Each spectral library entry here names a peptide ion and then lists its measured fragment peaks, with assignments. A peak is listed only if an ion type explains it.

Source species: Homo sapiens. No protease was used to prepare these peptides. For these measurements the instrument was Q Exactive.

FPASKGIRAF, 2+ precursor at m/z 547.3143
120.079;87% (imm(F))
217.133;18% (a2)
403.197;19% (b4)
473.777;48% (y9²⁺)
563.334;32% (y5)
778.446;34% (y7)
849.496;61% (y8)
1093.608;100% (prec)
Estimated probability: 0.99

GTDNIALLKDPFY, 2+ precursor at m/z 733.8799
120.079;53% (imm(F))
136.075;31% (imm(Y))
159.076;39% (b2)
182.081;37% (y1)
230.077;40% (int(DN))
242.186;28% (int(LK))
245.128;27% (int(PF))
388.144;24% (b4)
426.200;67% (y3)
470.297;47% (int(LLKD))
473.238;21% (a5)
484.205;61% (b5-NH3)
501.229;48% (b5)
541.234;45% (y4)
555.245;52% (b6-NH3)
669.326;77% (y5)
782.404;51% (y6)
895.493;34% (y7)
966.527;100% (y8)
Estimated probability: 0.99

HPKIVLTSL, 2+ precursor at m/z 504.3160
132.102;54% (y1)
219.133;85% (y2)
235.119;23% (b2)
575.371;17% (b5)
652.440;26% (int(PKIVLT))
670.446;15% (b6-H2O)
688.450;47% (b6)
771.488;67% (b7-H2O)
789.499;29% (b7)
858.514;49% (b8-H2O)
870.574;28% (y8)
876.531;35% (b8)
1007.629;100% (prec)
Estimated probability: 0.99

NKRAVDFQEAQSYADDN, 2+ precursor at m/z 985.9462
248.088;18% (y2)
363.115;18% (y3)
434.152;25% (y4)
437.170;18% (int(SYAD))
569.352;26% (b5)
597.213;22% (y5)
644.321;14% (b11²⁺)
678.829;14% (b12-H2O²⁺)
684.377;94% (b6)
769.373;26% (b13²⁺)
831.447;12% (b7)
959.500;58% (b8)
977.446;62% (prec-NH3²⁺)
1088.541;74% (b9)
1159.590;41% (b10)
1287.660;99% (b11)
1356.660;20% (b12-H2O)
1374.677;73% (b12)
1519.721;28% (b13-H2O)
1537.722;36% (b13)
1608.801;17% (b14)
1723.805;57% (b15)
1838.826;100% (b16)
Estimated probability: 0.99

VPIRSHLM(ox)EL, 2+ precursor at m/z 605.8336
169.134;6% (a2)
197.129;7% (b2)
243.134;11% (y2-H2O)
277.084;9% (int(M(ox)E))
345.706;7% (b6²⁺)
408.179;13% (y3)
690.403;39% (b6)
775.495;30% (a7)
803.488;66% (b7)
950.532;92% (b8)
1014.542;13% (y8)
1015.570;26% (b9-CH4SO)
1047.589;50% (y9-CH4SO)
1051.572;23% (a9)
1079.570;54% (b9)
1111.597;100% (y9)
Estimated probability: 0.99

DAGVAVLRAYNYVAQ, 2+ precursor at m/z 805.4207
130.050;17% (y1-NH3)
136.075;23% (imm(Y))
147.076;51% (y1)
187.070;6% (b2)
201.087;13% (y2-NH3)
218.113;69% (y2)
244.093;21% (b3)
278.115;6% (int(YN))
315.166;10% (a4)
343.161;12% (b4)
414.195;8% (b5)
647.334;12% (b12²⁺)
984.475;10% (y8)
1016.555;16% (b10)
1097.578;20% (y9)
1130.588;71% (b11)
1293.658;91% (b12)
1364.730;74% (a13)
1392.739;100% (b13)
1463.764;55% (b14)
Estimated probability: 0.99